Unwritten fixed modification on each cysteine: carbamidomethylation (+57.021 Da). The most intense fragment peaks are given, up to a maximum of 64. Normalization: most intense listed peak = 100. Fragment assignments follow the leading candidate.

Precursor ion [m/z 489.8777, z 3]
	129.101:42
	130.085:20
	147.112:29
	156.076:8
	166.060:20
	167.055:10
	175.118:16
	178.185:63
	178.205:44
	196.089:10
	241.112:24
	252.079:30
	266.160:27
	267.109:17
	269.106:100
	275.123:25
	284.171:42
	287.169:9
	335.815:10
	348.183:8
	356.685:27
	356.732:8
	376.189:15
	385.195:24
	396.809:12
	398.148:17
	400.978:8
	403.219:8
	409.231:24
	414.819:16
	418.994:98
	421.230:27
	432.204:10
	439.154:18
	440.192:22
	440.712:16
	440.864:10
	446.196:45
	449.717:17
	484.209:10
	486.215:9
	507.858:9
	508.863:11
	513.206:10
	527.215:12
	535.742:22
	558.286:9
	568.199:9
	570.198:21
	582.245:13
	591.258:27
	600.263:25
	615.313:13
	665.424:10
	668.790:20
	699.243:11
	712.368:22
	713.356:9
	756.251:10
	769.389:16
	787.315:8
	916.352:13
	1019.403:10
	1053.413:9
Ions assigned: 147.112: y1+ +K, 284.171: y2+ +H, 421.230: y3+ +H, 558.286: y4+ +H, 615.313: y5+ +G, 712.368: y6+ +P, 356.685: y6++, 769.389: y7+ +G, 385.195: y7++, 449.717: y8++ +E, 535.742: y10++ +GD, 600.263: y11++ +E, 668.790: y12++ +H, 446.196: y12+++, 269.106: b2+ +MH, 398.148: b3+ +E, 570.198: b5+ +GD, 699.243: b6+ +E, 756.251: b7+ +G, 129.101: y1-H2O+, 130.085: y1-NH3+, 266.160: y2-H2O+, 403.219: y3-H2O+, 440.712: y8-H2O++, 591.258: y11-H2O++, 241.112: a2+, 267.109: HE internal, 275.123: HH internal, 439.154: HEGD internal
Call: MHEGDEGPGHHHK (confidence 0.99)
Molecular formula: C60H86N22O20S
Error: +0.2 ppm
Intensity explained: 55%
Protein's organism: Homo sapiens
Observed mass: 1466.611 Da

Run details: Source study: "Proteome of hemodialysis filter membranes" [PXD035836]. The sample comes from Homo sapiens. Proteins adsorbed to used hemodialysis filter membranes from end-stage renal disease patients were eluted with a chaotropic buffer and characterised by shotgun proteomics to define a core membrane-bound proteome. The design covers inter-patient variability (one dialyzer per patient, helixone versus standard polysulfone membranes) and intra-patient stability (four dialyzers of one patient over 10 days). Recorded for this sample: material: hemodialysis membrane eluate; clinical group: end stage renal disease; treatment: hemodialysis; extract: chaotropic buffer elution; method: Orbitrap Fusion Lumos. Cleavage enzyme: trypsin. These are HCD spectra.